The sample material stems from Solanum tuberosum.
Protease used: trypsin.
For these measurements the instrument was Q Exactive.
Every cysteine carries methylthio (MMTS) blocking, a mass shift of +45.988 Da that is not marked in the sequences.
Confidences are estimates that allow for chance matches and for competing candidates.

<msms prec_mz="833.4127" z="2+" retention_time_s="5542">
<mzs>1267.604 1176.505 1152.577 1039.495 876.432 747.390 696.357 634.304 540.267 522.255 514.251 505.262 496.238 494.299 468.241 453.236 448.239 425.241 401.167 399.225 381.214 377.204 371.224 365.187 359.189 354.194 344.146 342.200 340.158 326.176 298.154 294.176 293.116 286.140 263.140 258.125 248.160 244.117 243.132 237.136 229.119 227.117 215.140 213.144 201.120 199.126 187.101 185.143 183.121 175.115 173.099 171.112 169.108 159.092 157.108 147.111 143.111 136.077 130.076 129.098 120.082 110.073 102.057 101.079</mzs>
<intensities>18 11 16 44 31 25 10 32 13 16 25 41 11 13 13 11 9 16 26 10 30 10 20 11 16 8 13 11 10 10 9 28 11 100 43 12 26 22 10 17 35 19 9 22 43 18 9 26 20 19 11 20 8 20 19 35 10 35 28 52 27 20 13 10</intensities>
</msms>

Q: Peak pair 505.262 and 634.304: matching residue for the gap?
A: The gap equals 129.042 and corresponds to glutamate (E), which has a residue mass of 129.043.

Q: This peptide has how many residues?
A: Residues: 15.

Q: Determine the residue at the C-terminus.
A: K = lysine.

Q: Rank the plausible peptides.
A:
1. LGDLDLYEIEGAETK, probability 99%

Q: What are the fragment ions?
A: 102.057 = immonium E | 136.077 = immonium Y | 147.111 = y1 | 171.112 = b2 | 229.119 = DL internal | 248.160 = y2 | 286.140 = b3 | 293.116 = YE internal | 342.200 = LDL internal | 344.146 = DLD internal | 359.189 = y3-H2O | 377.204 = y3 | 381.214 = b4-H2O | 399.225 = b4 | 401.167 = GDLD internal | 448.239 = y4 | 496.238 = b5-H2O | 505.262 = y5 | 514.251 = b5 | 634.304 = y6 | 747.390 = y7 | 876.432 = y8 | 1039.495 = y9 | 1152.577 = y10 | 1267.604 = y11